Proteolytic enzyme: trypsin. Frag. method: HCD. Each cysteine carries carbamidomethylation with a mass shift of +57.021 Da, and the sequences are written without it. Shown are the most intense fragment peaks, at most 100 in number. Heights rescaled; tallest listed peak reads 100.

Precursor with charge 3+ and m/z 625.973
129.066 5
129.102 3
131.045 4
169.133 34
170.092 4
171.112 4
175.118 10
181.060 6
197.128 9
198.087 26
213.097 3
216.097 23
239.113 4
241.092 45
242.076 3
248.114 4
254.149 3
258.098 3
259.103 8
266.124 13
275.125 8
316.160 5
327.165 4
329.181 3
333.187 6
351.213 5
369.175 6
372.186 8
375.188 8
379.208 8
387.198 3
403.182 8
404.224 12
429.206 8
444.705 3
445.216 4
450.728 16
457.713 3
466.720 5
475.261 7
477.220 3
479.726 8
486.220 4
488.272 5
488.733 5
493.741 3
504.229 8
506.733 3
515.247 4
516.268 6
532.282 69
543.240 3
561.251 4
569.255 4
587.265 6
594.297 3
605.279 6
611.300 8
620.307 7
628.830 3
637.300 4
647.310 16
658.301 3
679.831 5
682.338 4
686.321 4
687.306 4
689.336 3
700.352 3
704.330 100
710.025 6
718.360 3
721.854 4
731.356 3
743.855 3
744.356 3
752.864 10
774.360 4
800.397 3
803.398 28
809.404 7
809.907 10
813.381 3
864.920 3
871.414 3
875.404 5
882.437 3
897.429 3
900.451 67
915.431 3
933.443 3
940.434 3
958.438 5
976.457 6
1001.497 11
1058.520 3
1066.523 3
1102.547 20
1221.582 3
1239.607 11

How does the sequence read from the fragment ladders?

Precursor at m/z 625.973 and 3+, hence neutral mass 1874.897 Da.

y series from the C-terminal end, starting value H2O + H+ (19.018):
y1 175.118: +156.100 = R
y3 333.187: +158.069 = a gap consistent with A + S, or G + T
y4 404.224: +71.037 = A
y5 475.261: +71.037 = A
y6 532.282: +57.021 = G
y7 647.310: +115.028 = D
y8 704.330: +57.020 = G
y9 803.398: +99.068 = V
y10 900.451: +97.053 = P
y11 1001.497: +101.046 = T
y12 1102.547: +101.050 = T
y13 1239.607: +137.060 = H
The whole peptide (MH+) lies 636.30 above the last y ion, matching a gap of unknown composition

b series, read from the N-terminus, beginning at a proton (1.007):
b1 131.045: +130.038 = S with the terminal +43.01
b2 259.103: +128.058 = Q
b3 372.186: +113.083 = L/I
b4 429.206: +57.020 = G
b6 637.300: +208.094 = a gap consistent with A + H
b7 774.360: +137.060 = H
b8 875.404: +101.044 = T
b9 976.457: +101.053 = T

So far the sequence reads [Carbamyl]-SQLG[gap 208.094]HTTPVGDGAA[gap 158.069]R, with masses in place of the unread parts. L = Leu or Ile.

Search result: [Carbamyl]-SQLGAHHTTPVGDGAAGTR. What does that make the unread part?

AH weighs 208.096, for the gap of 208.094.
GT weighs 158.069, for the gap of 158.069.
The whole peptide comes to 1874.898 Da, against 1874.897 measured.

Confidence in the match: 99%
Peak assignments: 129.066 int. GA, 131.045 b1, 169.133 int. PV-CO, 171.112 int. LG, 175.118 y1, 197.128 int. PV, 239.113 int. HT, 241.092 b2-H2O, 242.076 b2-NH3, 254.149 int. PVG, 259.103 b2, 266.124 int. GAH, 275.125 int. HH, 316.160 y3-NH3, 333.187 y3, 369.175 int. PVGD, 372.186 b3, 379.208 int. LGAH, 387.198 y4-NH3, 403.182 int. GAHH, 404.224 y4, 429.206 b4, 450.728 y10^2+, 475.261 y5, 477.220 int. HHTT, 479.726 b9-H2O^2+, 488.733 b9^2+, 532.282 y6, 611.300 y13-H2O^2+, 620.307 y13^2+, 637.300 b6, 647.310 y7, 679.831 y14-H2O^2+, 686.321 y8-H2O, 687.306 y8-NH3, 704.330 y8, 743.855 y16-H2O^2+, 744.356 y16-NH3^2+, 752.864 y16^2+, 774.360 b7, 800.397 y17-H2O^2+, 803.398 y9, 809.404 y17^2+, 809.907 y17^2+ 13C, 864.920 y18-NH3^2+, 875.404 b8, 882.437 y10-H2O, 900.451 y10, 958.438 b9-H2O, 976.457 b9, 1001.497 y11, 1102.547 y12, 1221.582 y13-H2O, 1239.607 y13